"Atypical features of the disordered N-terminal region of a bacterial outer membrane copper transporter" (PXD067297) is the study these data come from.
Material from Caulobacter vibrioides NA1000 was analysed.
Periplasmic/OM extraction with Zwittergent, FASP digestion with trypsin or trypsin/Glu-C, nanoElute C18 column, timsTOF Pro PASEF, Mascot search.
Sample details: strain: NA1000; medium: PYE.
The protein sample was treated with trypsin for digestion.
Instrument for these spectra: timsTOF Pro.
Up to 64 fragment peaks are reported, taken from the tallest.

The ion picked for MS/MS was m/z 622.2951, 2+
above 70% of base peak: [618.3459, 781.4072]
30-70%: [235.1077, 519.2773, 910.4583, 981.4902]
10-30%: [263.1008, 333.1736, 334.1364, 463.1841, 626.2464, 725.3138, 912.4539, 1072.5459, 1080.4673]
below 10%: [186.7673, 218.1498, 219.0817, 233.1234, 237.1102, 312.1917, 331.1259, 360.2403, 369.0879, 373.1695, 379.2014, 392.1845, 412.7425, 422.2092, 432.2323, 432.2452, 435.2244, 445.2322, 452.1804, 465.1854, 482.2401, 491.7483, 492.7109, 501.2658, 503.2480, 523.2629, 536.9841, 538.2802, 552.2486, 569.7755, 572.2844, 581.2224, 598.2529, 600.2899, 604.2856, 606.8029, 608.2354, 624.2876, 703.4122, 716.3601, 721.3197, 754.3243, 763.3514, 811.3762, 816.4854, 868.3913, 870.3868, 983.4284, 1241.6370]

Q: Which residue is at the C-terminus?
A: K = lysine.

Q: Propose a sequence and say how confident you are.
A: DFAEYVSVDAK
How sure: very strong

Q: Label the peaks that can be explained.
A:
mz,ion
218.1498,y2
333.1736,y3
432.2452,y4
519.2773,y5
618.3459,y6
781.4072,y7
910.4583,y8
981.4902,y9
263.1008,b2
334.1364,b3
463.1841,b4
626.2464,b5
725.3138,b6
501.2658,y5-H2O
482.2401,y9-H2O^2
608.2354,b5-H2O
235.1077,a2
598.2529,a5
373.1695,SVDA internal
392.1845,EYV internal

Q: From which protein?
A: Small ribosomal subunit protein uS4 (rpsD, B8H053), residues 163 to 173.

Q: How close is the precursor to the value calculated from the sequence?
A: Error -1.0 ppm vs. calculated m/z 622.2957.

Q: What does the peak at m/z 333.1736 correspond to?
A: m/z 333.1736: y3, the last 3 residues (DAK), charge 1+.

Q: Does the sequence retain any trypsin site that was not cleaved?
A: Zero missed sites.